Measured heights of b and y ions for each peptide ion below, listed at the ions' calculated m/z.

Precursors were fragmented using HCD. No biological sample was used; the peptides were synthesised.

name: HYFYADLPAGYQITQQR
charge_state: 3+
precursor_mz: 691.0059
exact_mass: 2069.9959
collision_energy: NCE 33
productMz: [175.119, 301.130, 303.178, 431.236, 448.198, 532.284, 581.304, 611.261, 645.368, 682.298, 773.426, 797.325, 910.409, 936.490, 993.511, 1064.548, 1135.521, 1161.601]
abundance: [360, 570, 190, 250, 180, 930, 240, 180, 800, 90, 600, 1000, 750, 210, 730, 400, 250, 420]
assignment: ["y1", "b2", "y2", "y3", "b3", "y4", "y10(2+)", "b4", "y5", "b5", "y6", "b6", "b7", "y7", "y8", "y9", "b10", "y10"]

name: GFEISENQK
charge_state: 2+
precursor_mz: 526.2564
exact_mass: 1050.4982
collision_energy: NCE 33
productMz: [147.113, 205.097, 275.171, 334.140, 389.214, 518.257]
abundance: [400, 1000, 180, 200, 390, 150]
assignment: ["y1", "b2", "y2", "b3", "y3", "y4"]

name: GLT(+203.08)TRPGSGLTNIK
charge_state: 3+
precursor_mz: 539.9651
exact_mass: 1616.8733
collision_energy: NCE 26
productMz: [147.113, 171.113, 260.197, 374.240, 475.287, 521.804, 572.328, 724.391, 886.499, 1042.600]
abundance: [860, 450, 470, 340, 280, 230, 1000, 310, 510, 90]
assignment: ["y1", "b2", "y2", "y3", "y4", "y10(2+)", "y11(2+)", "y12(2+)", "y9", "y10"]

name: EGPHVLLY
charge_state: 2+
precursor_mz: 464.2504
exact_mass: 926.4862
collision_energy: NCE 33
productMz: [182.081, 295.165, 317.171, 421.183, 520.251, 633.336, 746.420]
abundance: [1000, 190, 10, 140, 420, 700, 230]
assignment: ["y1", "y2", "b6(2+)", "b4", "b5", "b6", "b7"]

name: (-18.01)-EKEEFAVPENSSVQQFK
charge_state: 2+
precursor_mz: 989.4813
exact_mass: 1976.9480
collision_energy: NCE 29
productMz: [147.113, 240.134, 294.181, 369.177, 422.240, 498.219, 550.298, 645.288, 649.367, 716.325, 736.399, 815.393, 823.431, 937.474, 1066.516, 1163.569, 1262.638, 1333.675, 1480.743]
abundance: [20, 60, 50, 70, 30, 100, 80, 70, 30, 130, 30, 300, 30, 40, 20, 1000, 110, 60, 30]
assignment: ["y1", "b2", "y2", "b3", "y3", "b4", "y4", "b5", "y5", "b6", "y6", "b7", "y7", "y8", "y9", "y10", "y11", "y12", "y13"]